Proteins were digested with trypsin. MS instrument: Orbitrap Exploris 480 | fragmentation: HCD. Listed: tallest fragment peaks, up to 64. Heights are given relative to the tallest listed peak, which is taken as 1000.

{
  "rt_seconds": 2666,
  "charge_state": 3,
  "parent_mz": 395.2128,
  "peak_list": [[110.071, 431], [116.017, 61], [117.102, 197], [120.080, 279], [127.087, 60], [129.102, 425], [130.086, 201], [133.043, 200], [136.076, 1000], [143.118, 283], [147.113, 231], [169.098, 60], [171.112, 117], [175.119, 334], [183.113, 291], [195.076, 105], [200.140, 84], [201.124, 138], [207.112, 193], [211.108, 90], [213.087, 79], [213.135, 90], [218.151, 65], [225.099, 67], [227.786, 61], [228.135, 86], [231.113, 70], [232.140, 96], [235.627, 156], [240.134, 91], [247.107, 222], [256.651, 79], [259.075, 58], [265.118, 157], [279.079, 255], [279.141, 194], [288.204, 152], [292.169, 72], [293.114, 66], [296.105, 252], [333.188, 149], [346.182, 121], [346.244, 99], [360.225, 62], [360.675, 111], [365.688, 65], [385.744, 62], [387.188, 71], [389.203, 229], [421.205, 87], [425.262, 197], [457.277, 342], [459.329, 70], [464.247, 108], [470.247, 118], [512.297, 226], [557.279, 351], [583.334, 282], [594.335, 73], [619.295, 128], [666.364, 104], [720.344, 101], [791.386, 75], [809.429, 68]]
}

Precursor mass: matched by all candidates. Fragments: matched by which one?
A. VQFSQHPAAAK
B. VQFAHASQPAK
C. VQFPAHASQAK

Option A.

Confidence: confident, 99%
What each peak is: 110.071 -> imm. H, 120.080 -> imm. F, 129.102 -> y1-H2O, 130.086 -> y1-NH3, 147.113 -> y1, 200.140 -> a2, 201.124 -> y2-NH3, 211.108 -> b2-NH3, 218.151 -> y2, 228.135 -> b2, 240.134 -> int. PAA, 360.225 -> y4, 457.277 -> y5, 594.335 -> y6, 809.429 -> y8
Likely co-fragmented peptide: EYVAYSHTGR [z=3] - 175.119 -> y1, 232.140 -> y2, 293.114 -> b2, 333.188 -> y3, 470.247 -> y4, 557.279 -> y5, 720.344 -> y6